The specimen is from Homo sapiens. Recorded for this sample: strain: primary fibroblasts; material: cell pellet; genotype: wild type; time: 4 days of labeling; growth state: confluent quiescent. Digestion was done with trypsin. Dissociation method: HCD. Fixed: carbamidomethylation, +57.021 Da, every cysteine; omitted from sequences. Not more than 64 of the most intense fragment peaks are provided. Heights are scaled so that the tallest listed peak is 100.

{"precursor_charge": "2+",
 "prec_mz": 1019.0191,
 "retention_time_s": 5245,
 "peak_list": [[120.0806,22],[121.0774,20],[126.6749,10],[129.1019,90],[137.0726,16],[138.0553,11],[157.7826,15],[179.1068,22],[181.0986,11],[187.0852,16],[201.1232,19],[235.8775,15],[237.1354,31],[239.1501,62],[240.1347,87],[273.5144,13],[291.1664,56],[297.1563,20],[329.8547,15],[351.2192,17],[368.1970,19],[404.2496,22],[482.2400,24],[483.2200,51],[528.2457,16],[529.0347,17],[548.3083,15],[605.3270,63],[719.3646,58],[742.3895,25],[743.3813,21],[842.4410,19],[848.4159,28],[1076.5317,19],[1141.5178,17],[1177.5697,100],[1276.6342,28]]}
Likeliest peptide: QKGADFLVTEVENGGSLGSK isolated at M+1
ID confidence: strong, 90%
Other contenders: none close
Modifications: none
Chemical formula: C87H142N24O32
Backbone bonds with an ion: 9 of 19
Protein's organism: Homo sapiens
Peak labels:
- F immonium, 120.0806
- y1-H2O, 129.1019
- int(VT), 201.1232
- b2-H2O, 239.1501
- b2-NH3, 240.1347
- y3, 291.1664
- b3-NH3, 297.1563
- b4-NH3, 368.1970
- y4, 404.2496
- b5-H2O, 482.2400
- b5-NH3, 483.2200
- y6, 548.3083
- y7, 605.3270
- y8, 719.3646
- b7-H2O, 742.3895
- b7-NH3, 743.3813
- b8-NH3, 842.4410
- y9, 848.4159
- y11, 1076.5317
- y12, 1177.5697
- y13, 1276.6342